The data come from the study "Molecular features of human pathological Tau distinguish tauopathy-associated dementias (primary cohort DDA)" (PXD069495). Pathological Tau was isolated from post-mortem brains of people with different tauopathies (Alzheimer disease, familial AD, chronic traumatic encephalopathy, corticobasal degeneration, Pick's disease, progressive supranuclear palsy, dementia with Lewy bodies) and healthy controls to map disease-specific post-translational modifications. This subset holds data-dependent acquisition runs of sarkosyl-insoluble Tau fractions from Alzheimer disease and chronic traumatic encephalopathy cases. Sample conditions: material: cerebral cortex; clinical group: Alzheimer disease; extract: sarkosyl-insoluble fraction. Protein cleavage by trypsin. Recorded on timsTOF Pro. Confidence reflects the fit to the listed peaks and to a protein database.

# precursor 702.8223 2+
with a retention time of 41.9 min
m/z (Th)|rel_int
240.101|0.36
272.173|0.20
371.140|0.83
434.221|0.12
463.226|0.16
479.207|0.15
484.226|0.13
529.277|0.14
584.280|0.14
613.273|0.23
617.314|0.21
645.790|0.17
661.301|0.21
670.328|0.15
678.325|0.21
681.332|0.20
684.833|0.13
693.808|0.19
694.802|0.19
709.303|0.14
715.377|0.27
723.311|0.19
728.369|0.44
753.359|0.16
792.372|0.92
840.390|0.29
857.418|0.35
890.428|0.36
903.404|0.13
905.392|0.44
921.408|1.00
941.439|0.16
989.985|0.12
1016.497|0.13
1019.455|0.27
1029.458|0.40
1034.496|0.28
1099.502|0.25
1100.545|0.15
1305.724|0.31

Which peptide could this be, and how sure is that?
[Gln->pyro-Glu]-QQMLENQM[Oxidation]EVR (almost certain)

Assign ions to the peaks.
678.325 y_5, 792.372 y_6, 921.408 y_7, 1034.496 y_8, 240.101 b_2, 371.140 b_3, 484.226 b_4, 613.273 b_5, 661.301 y_5-NH3, 728.369 y_6-CH4SO, 857.418 y_7-CH4SO, 903.404 y_7-H2O, 1016.497 y_8-H2O, 709.303 b_6-H2O, 693.808 p-H2O(2+)

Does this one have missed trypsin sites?
There are none.

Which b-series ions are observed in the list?
b2, b3, b4 and b5.